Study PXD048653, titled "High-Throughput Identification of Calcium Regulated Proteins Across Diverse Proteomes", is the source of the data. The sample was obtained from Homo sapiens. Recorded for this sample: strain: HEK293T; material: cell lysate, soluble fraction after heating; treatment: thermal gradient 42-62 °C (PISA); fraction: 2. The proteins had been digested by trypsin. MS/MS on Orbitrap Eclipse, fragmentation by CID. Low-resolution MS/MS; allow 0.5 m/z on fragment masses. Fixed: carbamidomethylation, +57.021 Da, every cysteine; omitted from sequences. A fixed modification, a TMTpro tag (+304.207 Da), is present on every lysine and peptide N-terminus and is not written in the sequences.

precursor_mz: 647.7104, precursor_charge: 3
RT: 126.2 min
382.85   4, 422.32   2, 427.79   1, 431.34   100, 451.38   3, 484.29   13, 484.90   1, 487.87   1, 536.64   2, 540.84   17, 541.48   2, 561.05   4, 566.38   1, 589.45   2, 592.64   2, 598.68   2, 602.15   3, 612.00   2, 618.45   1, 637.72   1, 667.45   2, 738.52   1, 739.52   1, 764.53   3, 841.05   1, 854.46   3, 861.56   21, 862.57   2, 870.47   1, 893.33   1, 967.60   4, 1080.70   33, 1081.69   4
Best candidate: TFVSDLLPPTDK
Estimated confidence: 99%
Elemental formula: C77[13C]14H147N15[15N]4O26
Calculated mass: 1940.1116 Da
Intensity explained: 88%
Bonds covered: 7 of 11
From protein: HEAT repeat-containing protein 3 (HEATR3, Q7Z4Q2)
Residues whose order the peaks leave open: T1-S4, T10-D11
Ion assignments:
382.85: y4^2
431.34: y5^2
451.38: y1
484.29: b6^2
540.84: b7^2
589.45: b8^2
602.15: y8^2
667.45: y3
764.53: y4
854.46: b5
861.56: y5
862.57: y5 isotope
967.60: b6
1080.70: b7
1081.69: b7 isotope